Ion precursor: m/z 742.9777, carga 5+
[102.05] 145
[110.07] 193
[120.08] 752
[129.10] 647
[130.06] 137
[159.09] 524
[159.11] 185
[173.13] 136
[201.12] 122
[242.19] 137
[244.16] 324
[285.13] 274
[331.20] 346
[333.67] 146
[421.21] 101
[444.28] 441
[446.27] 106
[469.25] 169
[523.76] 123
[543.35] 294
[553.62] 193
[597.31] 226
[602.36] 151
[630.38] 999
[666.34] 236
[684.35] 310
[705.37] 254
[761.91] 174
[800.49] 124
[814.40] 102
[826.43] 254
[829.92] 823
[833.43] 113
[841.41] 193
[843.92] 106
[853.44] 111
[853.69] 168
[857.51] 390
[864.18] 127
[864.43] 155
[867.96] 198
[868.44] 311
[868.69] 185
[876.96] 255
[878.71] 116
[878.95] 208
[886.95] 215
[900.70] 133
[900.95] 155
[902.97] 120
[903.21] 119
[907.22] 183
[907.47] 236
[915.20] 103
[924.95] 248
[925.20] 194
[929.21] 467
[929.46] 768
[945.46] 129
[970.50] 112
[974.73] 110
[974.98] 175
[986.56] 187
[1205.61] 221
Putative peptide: LKPDNRIESEGGLIETWNPNNKPFQC[Carbamidomethyl]AGVALSR
Assignment confidence: very likely, 90%
PTMs: carbamidomethylation on C26 | Elemental formula: C161H256N48O51S | Precursor mass error: -3.1 ppm | Observed mass: 3709.852 Da | Cleavage: one end was not made by the enzyme | Stretches of unproven order: L1-K2, P3-L13, P19-K22, F24-Q25, C26-A27, G28-V29, A30-R33
Annotated peaks: 102.05 immonium E | 120.08 immonium F | 159.09 immonium W | 242.19 b2 | 446.27 y4 | 553.62 y15³⁺ | 602.36 y6 | 705.37 b13²⁺ | 761.91 b14²⁺ | 826.43 b15²⁺ | 829.92 y15²⁺ | 833.43 y8 | 867.96 b16-H2O²⁺ | 868.44 b23³⁺ | 876.96 b16²⁺ | 886.95 y16²⁺ | 1205.61 y11

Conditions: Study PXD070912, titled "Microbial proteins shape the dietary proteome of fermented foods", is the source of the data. Bead-beating lysis in 5% SDS, S-Trap digestion with trypsin, 1 µg peptides on 75 cm PepMap C18 nanoLC, 140 min gradient, Orbitrap Exploris 480 DDA top-15. Sample conditions: material: tempeh; extract: SDS lysate, S-Trap tryptic peptides. Enzyme used for proteolysis: trypsin. Instrument: Orbitrap Exploris 480 (fragmentation by HCD).